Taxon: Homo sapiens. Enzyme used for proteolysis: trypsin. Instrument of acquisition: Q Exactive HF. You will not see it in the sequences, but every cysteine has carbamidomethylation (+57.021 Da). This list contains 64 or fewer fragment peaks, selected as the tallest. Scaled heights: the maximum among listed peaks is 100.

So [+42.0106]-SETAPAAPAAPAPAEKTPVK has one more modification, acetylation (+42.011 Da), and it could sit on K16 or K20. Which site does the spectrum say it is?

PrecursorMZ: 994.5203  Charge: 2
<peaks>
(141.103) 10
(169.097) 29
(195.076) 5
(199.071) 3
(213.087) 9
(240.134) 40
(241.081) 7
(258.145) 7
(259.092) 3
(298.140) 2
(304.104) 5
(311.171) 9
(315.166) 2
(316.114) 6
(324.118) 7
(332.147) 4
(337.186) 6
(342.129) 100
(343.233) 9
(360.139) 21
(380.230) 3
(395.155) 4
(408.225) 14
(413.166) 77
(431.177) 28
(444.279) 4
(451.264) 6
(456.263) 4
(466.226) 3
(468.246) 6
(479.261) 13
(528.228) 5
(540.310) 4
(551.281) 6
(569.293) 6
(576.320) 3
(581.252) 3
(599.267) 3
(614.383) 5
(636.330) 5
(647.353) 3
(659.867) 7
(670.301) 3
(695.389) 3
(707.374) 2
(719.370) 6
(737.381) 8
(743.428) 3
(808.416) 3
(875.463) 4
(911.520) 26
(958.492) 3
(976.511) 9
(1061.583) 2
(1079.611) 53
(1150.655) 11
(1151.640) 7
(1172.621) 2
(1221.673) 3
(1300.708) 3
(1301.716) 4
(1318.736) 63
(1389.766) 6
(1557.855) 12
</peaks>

[+42.0106]-SETAPAAPAAPAPAEK[+42.0106]TPVK, with K16 as the site. When tested against y3 at 343.233 and y4 at 444.279, the placement at K16 holds and the placement at K20 does not.

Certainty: confident
Assigned peaks:
141.103	internal-AP-CO
169.097	internal-AP
240.134	internal-APA
241.081	b2-H2O
259.092	b2
298.140	internal-PAE
311.171	internal-APAA
332.147	a3
337.186	internal-PAAP
342.129	b3-H2O
343.233	y3
360.139	b3
408.225	internal-PAAPA
413.166	b4-H2O
431.177	b4
444.279	y4
466.226	internal-PAPAE
468.246	internal-PAEK[+42.0106]
479.261	internal-PAAPAA
528.228	b5
540.310	y10^2
569.293	internal-PAEK[+42.0106]T
581.252	b6-H2O
599.267	b6
614.383	y5
636.330	internal-PAPAEK[+42.0106]
659.867	y13^2
670.301	b7
695.389	y14^2
743.428	y6
911.520	y8
1061.583	y10-H2O
1079.611	y10
1150.655	y11
1221.673	y12
1300.708	y13-H2O
1301.716	y13-NH3
1318.736	y13
1389.766	y14
1557.855	y16